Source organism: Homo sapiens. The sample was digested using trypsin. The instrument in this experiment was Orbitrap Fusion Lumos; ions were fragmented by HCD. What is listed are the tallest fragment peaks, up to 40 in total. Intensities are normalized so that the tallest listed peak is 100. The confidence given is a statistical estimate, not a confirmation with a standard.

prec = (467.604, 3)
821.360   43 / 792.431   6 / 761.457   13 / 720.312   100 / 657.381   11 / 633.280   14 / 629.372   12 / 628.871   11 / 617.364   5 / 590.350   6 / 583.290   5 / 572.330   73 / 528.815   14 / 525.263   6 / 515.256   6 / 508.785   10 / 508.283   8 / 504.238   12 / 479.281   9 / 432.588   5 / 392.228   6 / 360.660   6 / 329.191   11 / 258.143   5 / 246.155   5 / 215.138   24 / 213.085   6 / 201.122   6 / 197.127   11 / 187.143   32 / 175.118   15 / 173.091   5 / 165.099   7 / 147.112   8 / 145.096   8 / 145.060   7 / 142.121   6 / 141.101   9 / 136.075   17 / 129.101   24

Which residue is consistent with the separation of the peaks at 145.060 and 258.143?
It works out to 113.083, which fits leucine or isoleucine (L/I) (residue mass 113.084).

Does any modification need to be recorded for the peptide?
No modifications to list.

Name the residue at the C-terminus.
Residue: lysine (K).

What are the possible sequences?
1. SGLSVSSLRPNRK, almost certain, 99%

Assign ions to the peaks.
  129.101 y1-H2O
  145.060 b2
  147.112 y1
  258.143 b3
  479.281 y8^2+
  528.815 y9^2+
  572.330 y10^2+
  628.871 y11^2+
  629.372 y11^2+ isotope
  657.381 y12^2+

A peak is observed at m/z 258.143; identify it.
For m/z 258.143, the assignment is b3: the first 3 residues (SGL), charge 1+.